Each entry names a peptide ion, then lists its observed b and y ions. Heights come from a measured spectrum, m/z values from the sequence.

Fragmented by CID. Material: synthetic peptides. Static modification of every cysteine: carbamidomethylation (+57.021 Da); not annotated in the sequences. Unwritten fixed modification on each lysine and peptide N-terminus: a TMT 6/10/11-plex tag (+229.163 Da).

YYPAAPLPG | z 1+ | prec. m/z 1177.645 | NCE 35
383.229	2	y4
393.234	7	b1
556.297	33	b2
622.356	12	y7
653.350	4	b3
724.387	34	b4
785.419	13	y8
795.424	100	b5
892.477	6	b6
1005.561	81	b7
1102.613	1	b8

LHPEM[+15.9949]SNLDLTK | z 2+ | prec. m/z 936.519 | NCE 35
343.254	29	b1
376.276	29	y1
477.323	14	y2
480.313	86	b2
590.407	100	y3
705.434	29	y4
706.409	29	b4
765.395	29	y11²⁺
818.518	14	y5
1282.630	57	b9
1392.724	71	y10

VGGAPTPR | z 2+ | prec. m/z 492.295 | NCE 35
175.119	11	y1
272.172	8	y2
328.180	2	y7²⁺
329.239	17	b1
373.219	2	y3
386.260	6	b2
443.282	12	b3
470.272	100	y4
514.319	31	b4
541.309	3	y5
598.331	8	y6
611.371	7	b5
655.352	49	y7
712.419	49	b6
809.472	7	b7

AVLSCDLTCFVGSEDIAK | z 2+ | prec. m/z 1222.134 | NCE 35
376.276	22	y1
400.276	22	b2
447.313	17	y2
513.360	24	b3
560.397	49	y3
600.392	15	b4
675.424	23	y4
728.371	3	y11²⁺
760.422	13	b5
784.913	6	y12²⁺
804.466	9	y5
875.449	99	b6
891.498	22	y6
922.442	1	y14²⁺
948.520	100	y7
988.534	35	b7
1022.500	1	y16²⁺
1047.588	36	y8
1072.034	6	y17²⁺
1089.581	40	b8
1194.657	38	y9
1249.612	17	b9
1354.687	32	y10
1396.680	31	b10
1455.735	37	y11
1495.749	69	b11
1552.770	14	b12
1568.819	57	y12
1639.802	5	b13
1683.846	11	y13
1768.845	12	b14
1843.877	14	y14
1883.872	41	b15
1930.909	23	y15
1996.956	15	b16

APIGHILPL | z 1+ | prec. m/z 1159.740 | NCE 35
511.344	3	b3
568.366	4	b4
705.424	22	b5
818.509	48	b6
859.540	13	y8
931.593	100	b7
1028.645	8	b8

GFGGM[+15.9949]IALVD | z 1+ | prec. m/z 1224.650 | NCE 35
434.260	3	b2
491.282	3	b3
548.303	7	b4
695.338	10	b5
808.422	17	b6
879.460	33	b7
992.544	68	b8
1091.612	100	b9

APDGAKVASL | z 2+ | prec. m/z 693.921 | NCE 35
301.207	27	b1
499.805	12	b6²⁺
513.287	88	b3
543.821	16	y9²⁺
549.340	18	b7²⁺
570.308	2	b4
584.858	31	b8²⁺
628.374	21	b9²⁺
641.346	2	b5
746.497	4	y5
817.534	2	y6
874.556	100	y7
989.583	5	y8
1086.636	64	y9

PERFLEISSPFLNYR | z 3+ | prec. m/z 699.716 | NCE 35
306.687	17	b3²⁺
338.182	11	y2
356.692	2	y5²⁺
380.221	8	b4²⁺
405.219	18	y6²⁺
436.763	12	b5²⁺
448.735	1	y7²⁺
452.225	9	y3
456.266	16	b2
492.251	2	y8²⁺
501.285	100	b6²⁺
548.793	3	y9²⁺
557.827	20	b7²⁺
565.309	23	y4
601.343	28	b8²⁺
612.367	9	b3
613.314	11	y10²⁺
644.859	60	b9²⁺
669.856	14	y11²⁺
693.385	3	b10²⁺
712.378	23	y5
743.390	9	y12²⁺
759.435	8	b4
766.919	80	b11²⁺
809.430	99	y6
821.441	32	y13²⁺
823.461	43	b12²⁺
872.519	10	b5
880.483	90	b13²⁺
885.962	7	y14²⁺
896.462	34	y7
962.014	47	b14²⁺
983.495	56	y8
1001.562	17	b6
1096.579	33	y9
1114.646	8	b7
1201.678	6	b8
1225.621	7	y10
1288.710	7	b9
1338.705	5	y11
1485.774	5	y12